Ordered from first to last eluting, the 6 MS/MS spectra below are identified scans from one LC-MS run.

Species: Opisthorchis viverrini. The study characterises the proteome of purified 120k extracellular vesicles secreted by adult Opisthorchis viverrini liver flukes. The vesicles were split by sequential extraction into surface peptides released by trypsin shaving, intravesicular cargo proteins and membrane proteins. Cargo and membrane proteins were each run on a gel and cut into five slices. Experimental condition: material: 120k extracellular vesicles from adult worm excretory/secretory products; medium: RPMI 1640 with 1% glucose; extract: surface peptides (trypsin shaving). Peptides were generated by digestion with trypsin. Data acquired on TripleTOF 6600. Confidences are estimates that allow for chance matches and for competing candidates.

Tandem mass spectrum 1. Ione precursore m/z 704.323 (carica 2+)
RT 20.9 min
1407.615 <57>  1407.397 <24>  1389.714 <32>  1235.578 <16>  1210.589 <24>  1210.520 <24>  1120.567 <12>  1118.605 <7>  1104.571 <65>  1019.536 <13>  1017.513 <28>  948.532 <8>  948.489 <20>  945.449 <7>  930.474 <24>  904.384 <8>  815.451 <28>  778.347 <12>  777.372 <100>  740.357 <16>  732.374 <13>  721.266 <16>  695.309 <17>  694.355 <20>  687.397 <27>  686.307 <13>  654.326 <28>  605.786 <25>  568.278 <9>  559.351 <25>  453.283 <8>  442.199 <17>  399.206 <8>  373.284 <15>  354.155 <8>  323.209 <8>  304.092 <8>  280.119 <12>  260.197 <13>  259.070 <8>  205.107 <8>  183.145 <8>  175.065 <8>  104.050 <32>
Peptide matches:
- GDMSSDQQGELLK (confident)
Calculated monoisotopic mass: 1406.6348 Da
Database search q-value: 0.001
Organism: Opisthorchis viverrini
Precursor neutral mass: 1406.631 Da
Matched peaks: 260.197 (y2) | 373.284 (y3) | 559.351 (y5) | 687.397 (y6) | 815.451 (y7) | 930.474 (y8) | 1017.513 (y9) | 1104.571 (y10) | 1235.578 (y11) | 304.092 (b3) | 695.309 (p-H2O++) | 104.050 (immonium M)

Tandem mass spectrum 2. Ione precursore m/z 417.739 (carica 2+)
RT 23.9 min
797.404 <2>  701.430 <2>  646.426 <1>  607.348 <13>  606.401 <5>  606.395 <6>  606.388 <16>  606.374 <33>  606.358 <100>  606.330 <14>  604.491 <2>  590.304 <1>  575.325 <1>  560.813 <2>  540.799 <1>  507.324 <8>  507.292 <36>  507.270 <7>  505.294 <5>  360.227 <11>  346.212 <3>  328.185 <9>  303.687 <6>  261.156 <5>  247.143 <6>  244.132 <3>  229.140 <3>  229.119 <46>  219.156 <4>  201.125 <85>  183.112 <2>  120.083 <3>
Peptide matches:
- DIVFVNK (fairly confident)
Calculated monoisotopic mass: 833.4647 Da
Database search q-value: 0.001
Precursor neutral mass: 833.463 Da
Matched peaks: 261.156 (y2) | 360.227 (y3) | 507.292 (y4) | 606.358 (y5) | 303.687 (y5++) | 229.119 (b2) | 328.185 (b3) | 244.132 (y2-NH3) | 201.125 (a2) | 247.143 (internal VF) | 346.212 (internal VFV) | 120.083 (immonium F)

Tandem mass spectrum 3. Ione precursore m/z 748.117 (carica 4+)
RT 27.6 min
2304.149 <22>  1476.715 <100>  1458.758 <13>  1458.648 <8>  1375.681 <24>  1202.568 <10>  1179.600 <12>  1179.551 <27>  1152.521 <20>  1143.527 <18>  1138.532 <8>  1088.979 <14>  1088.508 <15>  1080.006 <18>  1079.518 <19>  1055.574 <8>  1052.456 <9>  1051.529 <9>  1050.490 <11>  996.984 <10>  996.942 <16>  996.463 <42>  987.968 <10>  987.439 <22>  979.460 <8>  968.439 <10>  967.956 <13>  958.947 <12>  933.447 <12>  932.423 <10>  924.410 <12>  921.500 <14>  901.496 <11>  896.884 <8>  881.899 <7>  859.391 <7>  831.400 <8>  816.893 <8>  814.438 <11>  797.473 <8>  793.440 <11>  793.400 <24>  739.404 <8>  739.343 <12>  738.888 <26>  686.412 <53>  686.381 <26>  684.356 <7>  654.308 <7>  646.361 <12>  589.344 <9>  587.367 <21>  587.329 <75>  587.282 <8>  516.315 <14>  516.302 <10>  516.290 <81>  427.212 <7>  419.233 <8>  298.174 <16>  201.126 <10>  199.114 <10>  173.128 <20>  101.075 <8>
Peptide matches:
- SLQTFSRPYPESHTMTAGPSQVAPIMR (fairly confident)
Calculated monoisotopic mass: 2988.4586 Da
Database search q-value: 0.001
Precursor neutral mass: 2988.439 Da
Matched peaks: 516.302 (y4) | 587.329 (y5) | 686.412 (y6) | 901.496 (y8) | 1055.574 (y10) | 201.126 (b2) | 881.899 (b15++) | 932.423 (b16++) | 967.956 (b17++) | 996.463 (b18++) | 1088.508 (b20++) | 1152.521 (b21++) | 1375.681 (b12-H2O) | 958.947 (b17-H2O++) | 987.968 (b18-NH3++) | 1079.518 (b20-H2O++) | 1080.006 (b20-NH3++) | 1143.527 (b21-H2O++) | 173.128 (a2)

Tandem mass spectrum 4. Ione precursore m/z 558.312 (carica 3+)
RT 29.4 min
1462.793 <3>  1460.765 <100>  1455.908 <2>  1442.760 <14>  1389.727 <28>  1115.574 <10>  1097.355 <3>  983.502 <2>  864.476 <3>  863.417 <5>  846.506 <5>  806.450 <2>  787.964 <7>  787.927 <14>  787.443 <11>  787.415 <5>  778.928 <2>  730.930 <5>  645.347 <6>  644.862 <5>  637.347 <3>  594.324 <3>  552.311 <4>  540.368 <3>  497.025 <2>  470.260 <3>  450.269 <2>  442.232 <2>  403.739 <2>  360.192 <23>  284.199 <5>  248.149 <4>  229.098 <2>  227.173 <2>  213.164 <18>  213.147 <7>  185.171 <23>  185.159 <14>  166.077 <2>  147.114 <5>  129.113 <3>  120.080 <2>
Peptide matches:
- VLATTGFHGDVLTLTK (fairly confident)
Calculated monoisotopic mass: 1671.9196 Da
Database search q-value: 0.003
Organism: Opisthorchis viverrini
Precursor neutral mass: 1671.914 Da
Matched peaks: 147.114 (y1) | 846.506 (y8) | 594.324 (y11++) | 644.862 (y12++) | 1389.727 (y13) | 1460.765 (y14) | 787.443 (y15++) | 213.164 (b2) | 284.199 (b3) | 1442.760 (y14-H2O) | 778.928 (y15-NH3++) | 552.311 (p-H2O+++) | 120.080 (immonium F)

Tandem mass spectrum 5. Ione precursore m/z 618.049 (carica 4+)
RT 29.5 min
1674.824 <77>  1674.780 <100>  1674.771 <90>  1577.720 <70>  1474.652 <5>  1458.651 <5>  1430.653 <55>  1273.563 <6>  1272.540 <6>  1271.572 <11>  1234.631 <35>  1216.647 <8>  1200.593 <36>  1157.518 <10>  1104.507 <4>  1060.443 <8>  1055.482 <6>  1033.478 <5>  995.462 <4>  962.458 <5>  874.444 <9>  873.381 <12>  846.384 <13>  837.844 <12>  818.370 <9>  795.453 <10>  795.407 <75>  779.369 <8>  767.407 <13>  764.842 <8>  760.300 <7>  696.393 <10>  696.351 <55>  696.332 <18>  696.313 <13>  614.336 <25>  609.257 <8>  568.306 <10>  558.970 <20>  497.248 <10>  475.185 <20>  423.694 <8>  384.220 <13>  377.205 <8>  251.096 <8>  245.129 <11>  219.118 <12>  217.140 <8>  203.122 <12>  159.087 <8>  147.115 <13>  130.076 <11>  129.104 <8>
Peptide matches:
- M[Oxidation]VLHAAGVPFDDERIPADDWAK (fairly confident)
Calculated monoisotopic mass: 2468.1794 Da
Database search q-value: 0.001
Precursor neutral mass: 2468.167 Da
Matched peaks: 147.115 (y1) | 1200.593 (y10) | 1430.653 (y12) | 1577.720 (y13) | 1674.780 (y14) | 1055.482 (y19++) | 497.248 (b4) | 696.351 (b7) | 795.407 (b8) | 1033.478 (b19++) | 874.444 (b9-H2O) | 219.118 (a2) | 245.129 (internal PF)

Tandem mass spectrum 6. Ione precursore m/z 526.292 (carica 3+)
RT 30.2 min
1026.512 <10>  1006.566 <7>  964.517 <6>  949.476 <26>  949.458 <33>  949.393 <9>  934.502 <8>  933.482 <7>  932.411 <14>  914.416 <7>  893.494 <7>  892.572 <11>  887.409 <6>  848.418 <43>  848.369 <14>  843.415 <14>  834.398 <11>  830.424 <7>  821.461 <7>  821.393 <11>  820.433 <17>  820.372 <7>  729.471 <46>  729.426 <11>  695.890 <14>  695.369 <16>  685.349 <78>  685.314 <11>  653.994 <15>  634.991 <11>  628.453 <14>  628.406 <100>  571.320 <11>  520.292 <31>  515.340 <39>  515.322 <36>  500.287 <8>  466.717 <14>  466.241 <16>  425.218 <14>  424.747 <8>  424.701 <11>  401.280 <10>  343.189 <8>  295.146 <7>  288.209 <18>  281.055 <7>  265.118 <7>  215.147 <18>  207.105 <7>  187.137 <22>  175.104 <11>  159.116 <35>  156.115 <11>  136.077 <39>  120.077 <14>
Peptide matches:
- SVRPMNYTLNILR (confident)
Calculated monoisotopic mass: 1575.8555 Da
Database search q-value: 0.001
Organism: Opisthorchis viverrini
Precursor neutral mass: 1575.854 Da
Matched peaks: 401.280 (y3) | 515.322 (y4) | 628.406 (y5) | 729.471 (y6) | 1006.566 (y8) | 695.890 (y11++) | 685.349 (b6) | 848.418 (b7) | 424.701 (b7++) | 949.458 (b8) | 932.411 (b8-NH3) | 466.717 (b8-NH3++) | 159.116 (a2) | 520.292 (p-H2O+++) | 265.118 (internal YT) | 136.077 (immonium Y)